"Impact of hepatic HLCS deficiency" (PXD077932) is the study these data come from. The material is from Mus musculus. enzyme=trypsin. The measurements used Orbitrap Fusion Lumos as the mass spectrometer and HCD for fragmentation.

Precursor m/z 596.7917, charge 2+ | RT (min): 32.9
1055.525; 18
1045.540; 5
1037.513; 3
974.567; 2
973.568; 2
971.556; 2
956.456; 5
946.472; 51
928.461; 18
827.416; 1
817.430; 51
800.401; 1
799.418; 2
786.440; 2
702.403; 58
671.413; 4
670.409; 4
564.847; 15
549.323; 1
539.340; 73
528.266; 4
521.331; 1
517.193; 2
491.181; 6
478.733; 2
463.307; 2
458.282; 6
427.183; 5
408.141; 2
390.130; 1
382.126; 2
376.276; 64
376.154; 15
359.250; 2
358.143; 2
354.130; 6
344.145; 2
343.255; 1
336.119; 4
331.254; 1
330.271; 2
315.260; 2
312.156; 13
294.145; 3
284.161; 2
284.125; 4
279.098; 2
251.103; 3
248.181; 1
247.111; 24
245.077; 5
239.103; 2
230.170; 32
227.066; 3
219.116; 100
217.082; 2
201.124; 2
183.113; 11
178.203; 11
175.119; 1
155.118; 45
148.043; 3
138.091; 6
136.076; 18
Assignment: M[Oxidation]VEDYYK[TMT6plex], 99%
Modified residues: oxidation on M1 and a TMT 6/10/11-plex tag on K7
Formula: C51[13C]4H82N9[15N]O17S
Monoisotopic mass: 1191.5685 Da
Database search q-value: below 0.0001
Observed mass: 1191.569 Da
Marked peaks: immonium Y at 136.076; b2-CH4SO at 183.113; internal ED-CO at 217.082; a2 at 219.116; internal ED-H2O at 227.066; tag ion at 230.170; internal ED at 245.077; b2 at 247.111; internal DY-CO at 251.103; internal DY at 279.098; b3-CH4SO at 312.156; internal VED at 344.145; b3-H2O at 358.143; y1-NH3 at 359.250; b3 at 376.154; y1 at 376.276; internal EDY-H2O at 390.130; internal EDY at 408.141; b4-CH4SO at 427.183; b4 at 491.181; y2-H2O at 521.331; y2 at 539.340; y3 at 702.403; y4-H2O at 799.418; y4-NH3 at 800.401; y4 at 817.430; y5-H2O at 928.461; y5 at 946.472; y6 at 1045.540